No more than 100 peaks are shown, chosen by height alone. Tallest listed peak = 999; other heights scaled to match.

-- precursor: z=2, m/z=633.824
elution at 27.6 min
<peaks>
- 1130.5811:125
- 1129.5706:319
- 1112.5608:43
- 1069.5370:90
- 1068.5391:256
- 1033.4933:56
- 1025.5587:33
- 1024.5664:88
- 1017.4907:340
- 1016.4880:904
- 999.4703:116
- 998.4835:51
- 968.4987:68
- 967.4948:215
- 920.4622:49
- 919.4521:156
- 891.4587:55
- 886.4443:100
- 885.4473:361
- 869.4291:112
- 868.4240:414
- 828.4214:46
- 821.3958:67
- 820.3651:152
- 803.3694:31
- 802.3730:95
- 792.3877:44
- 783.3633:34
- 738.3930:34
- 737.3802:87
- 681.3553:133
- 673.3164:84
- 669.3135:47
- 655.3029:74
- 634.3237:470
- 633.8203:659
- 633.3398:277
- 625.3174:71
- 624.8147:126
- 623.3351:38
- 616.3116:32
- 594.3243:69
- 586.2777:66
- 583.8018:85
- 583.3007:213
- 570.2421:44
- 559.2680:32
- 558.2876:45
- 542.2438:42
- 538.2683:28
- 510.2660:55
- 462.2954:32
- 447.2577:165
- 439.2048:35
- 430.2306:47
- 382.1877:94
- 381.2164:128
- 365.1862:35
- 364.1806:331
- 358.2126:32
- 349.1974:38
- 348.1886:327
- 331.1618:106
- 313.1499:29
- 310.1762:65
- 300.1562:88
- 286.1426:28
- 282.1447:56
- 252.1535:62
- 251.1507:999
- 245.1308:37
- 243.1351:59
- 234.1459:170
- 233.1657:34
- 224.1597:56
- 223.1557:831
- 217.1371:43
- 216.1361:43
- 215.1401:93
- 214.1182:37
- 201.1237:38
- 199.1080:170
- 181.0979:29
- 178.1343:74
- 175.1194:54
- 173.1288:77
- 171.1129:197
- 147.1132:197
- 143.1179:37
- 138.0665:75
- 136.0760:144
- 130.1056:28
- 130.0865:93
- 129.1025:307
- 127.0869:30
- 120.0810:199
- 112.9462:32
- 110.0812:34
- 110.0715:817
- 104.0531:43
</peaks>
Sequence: HLMGFSFVNSK
Conf.: secure, 99%
Mods: none | Chemical formula: C58H87N15O15S | Calculated mass: 1265.6227 Da | Matched intensity: 73% | Protein match: Phytoene dehydrogenase-like protein (MMP0146, Q6M0X2) | Organism: Methanococcus maripaludis | Precursor neutral mass: 1265.633 Da
Annotation: 104.0531 Imm-M; 110.0715 Imm-H; 120.0810 Imm-F; 129.1025 y1-H2O; 130.0865 y1-NH3; 130.1056 y1-H2O isotope; 147.1132 y1; 214.1182 internal-VN; 216.1361 y2-H2O; 217.1371 internal-LM-CO; 223.1557 a2; 224.1597 a2 isotope; 234.1459 y2; 245.1308 internal-LM; 251.1507 b2; 252.1535 b2 isotope; 331.1618 y3-NH3; 348.1886 y3; 364.1806 b3-H2O; 365.1862 b3-H2O isotope; 382.1877 b3; 430.2306 y4-NH3; 447.2577 y4; 558.2876 a5; 586.2777 b5; 594.3243 y5; 624.8147 precursor-H2O 2+; 625.3174 precursor-H2O 2+ isotope; 633.8203 precursor 2+; 634.3237 precursor 2+ isotope; 655.3029 b6-H2O; 673.3164 b6; 681.3553 y6; 802.3730 b7-H2O; 803.3694 b7-H2O isotope; 828.4214 y7; 868.4240 y8-NH3; 869.4291 y8-NH3 isotope; 885.4473 y8; 886.4443 y8 isotope; 891.4587 a8; 919.4521 b8; 920.4622 b8 isotope; 998.4835 y9-H2O; 999.4703 y9-NH3; 1016.4880 y9; 1017.4907 y9 isotope; 1033.4933 b9; 1129.5706 y10; 1130.5811 y10 isotope

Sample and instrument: Species in the dataset: Nitratidesulfovibrio vulgaris str. Hildenborough and Methanococcus maripaludis S2. Conditions of this sample: treatment: monoculture; material: whole cells; medium: CCMA medium, anaerobic, 37 °C; time: stationary phase. Proteins were cut into peptides with trypsin. MS2 spectra: HCD, acquired on Orbitrap Exploris 480.